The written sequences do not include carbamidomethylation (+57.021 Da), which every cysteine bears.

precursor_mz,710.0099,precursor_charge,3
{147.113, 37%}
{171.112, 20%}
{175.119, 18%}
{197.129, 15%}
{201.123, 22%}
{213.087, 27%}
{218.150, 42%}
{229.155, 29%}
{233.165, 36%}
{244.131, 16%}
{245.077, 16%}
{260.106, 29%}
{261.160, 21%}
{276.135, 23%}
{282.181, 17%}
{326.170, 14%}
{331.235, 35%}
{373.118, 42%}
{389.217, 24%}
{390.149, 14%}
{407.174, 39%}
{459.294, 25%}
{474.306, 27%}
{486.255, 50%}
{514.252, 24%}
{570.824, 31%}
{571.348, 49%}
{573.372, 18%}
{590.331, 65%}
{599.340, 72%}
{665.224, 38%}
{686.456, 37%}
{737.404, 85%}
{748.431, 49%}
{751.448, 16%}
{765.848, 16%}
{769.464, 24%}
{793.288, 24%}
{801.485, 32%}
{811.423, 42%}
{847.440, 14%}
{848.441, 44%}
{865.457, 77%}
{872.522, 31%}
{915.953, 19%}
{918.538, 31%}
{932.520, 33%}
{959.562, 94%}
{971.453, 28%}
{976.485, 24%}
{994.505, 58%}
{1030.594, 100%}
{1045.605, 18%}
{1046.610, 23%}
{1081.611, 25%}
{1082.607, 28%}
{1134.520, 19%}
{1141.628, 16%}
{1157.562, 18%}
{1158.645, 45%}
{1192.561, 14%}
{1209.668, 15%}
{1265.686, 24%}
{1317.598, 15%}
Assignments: {"147.113": "y1 +K", "218.150": "y2 +A", "331.235": "y3 +I", "459.294": "y4 +Q", "590.331": "y5 +M", "737.404": "y6 +F", "865.457": "y7 +Q", "994.505": "y8 +E", "1157.562": "y9 +Y", "1317.598": "y10 +C", "486.255": "b4", "599.340": "b5 +L", "811.423": "b7 +PD", "971.453": "b8 +C", "1134.520": "b9 +Y", "201.123": "y2-NH3", "848.441": "y7-NH3", "976.485": "y8-H2O", "571.348": "a5", "326.170": "int. DLP", "373.118": "int. PDC", "407.174": "int. QFM", "665.224": "int. PDCYE", "793.288": "int. PDCYEQ"}
Suggested sequence: LKEDLPDCYEQFMQIAK
Conf.: very strong
Could also be: none found
Modified residues: only the fixed ones
Formula: C94H146N22O30S2
Calculated monoisotopic mass: 2127.0017 Da
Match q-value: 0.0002
Protein: Pyruvate, phosphate dikinase (ppdK, B0MAG9)
Residues: 294-310
Protein's organism: Anaerostipes caccae
Order taken from the database: L1-D4, P6-D7
Further peaks fit a co-eluting peptide: LFQASADLVSVIR, 2+, precursor 709.91. Ions: y1 175.119, b2 261.160, b3 389.217, y4 474.306, y5 573.372, y6 686.456, y7 801.485, y8 872.522, y10 1030.594, y11 1158.645

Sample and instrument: The study's record names Anaerostipes caccae and Pseudoramibacter alactolyticus. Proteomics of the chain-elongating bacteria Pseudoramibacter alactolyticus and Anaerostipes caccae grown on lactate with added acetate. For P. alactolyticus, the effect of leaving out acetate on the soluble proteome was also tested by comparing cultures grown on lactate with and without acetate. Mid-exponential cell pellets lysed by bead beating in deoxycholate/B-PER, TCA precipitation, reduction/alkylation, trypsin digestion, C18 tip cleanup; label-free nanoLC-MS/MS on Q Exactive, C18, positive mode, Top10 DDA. The sample: material: cells; time: mid-exponential phase. Digested with trypsin. Instrument: Q Exactive; fragmentation: HCD.